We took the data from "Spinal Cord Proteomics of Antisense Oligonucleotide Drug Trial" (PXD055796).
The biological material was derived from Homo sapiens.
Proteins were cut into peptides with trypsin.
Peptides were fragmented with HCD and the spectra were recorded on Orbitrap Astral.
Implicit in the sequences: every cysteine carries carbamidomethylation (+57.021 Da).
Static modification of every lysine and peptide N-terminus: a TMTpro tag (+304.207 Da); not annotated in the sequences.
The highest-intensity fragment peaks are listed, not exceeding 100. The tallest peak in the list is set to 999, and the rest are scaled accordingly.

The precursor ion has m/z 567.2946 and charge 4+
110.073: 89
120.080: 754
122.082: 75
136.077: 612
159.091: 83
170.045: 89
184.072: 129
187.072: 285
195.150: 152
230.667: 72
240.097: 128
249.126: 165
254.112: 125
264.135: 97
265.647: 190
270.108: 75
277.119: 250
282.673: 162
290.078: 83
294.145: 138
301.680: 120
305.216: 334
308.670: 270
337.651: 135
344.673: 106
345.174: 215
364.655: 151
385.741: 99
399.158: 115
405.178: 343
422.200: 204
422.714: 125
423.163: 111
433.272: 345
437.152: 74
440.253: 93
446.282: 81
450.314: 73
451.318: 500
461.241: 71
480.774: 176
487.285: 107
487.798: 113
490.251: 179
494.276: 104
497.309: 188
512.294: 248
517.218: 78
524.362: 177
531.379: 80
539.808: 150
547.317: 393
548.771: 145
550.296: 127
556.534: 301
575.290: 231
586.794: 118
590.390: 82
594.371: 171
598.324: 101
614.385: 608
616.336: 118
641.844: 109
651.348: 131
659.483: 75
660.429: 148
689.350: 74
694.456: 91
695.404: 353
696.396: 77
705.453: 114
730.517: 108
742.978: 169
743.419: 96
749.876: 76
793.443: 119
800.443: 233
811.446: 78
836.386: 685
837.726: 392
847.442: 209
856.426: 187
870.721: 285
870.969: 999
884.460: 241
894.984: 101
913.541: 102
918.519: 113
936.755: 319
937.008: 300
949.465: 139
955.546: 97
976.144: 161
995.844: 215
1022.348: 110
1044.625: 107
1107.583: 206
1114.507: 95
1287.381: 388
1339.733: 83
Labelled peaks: 120.080: imm F, 836.386: b(4), 136.077: imm Y, 614.385: y(2), 451.318: y(1), 547.317: b(2), 433.272: b(1), 405.178: int FEQ, 512.294: y(6)-H2O++, 800.443: y(4), 949.465: b(5), 913.541: y(5), 743.419: y(3)
Assignment: QNCELFEQLGEYK - 0.99
Formula: C88[13C]14H158N20[15N]4O31S | Calculated mass: 2265.1597 Da | Precursor error: -4.6 ppm | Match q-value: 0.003 | Source protein: Albumin (ALB, P02768) | Residues: 414-426 | Organism: Homo sapiens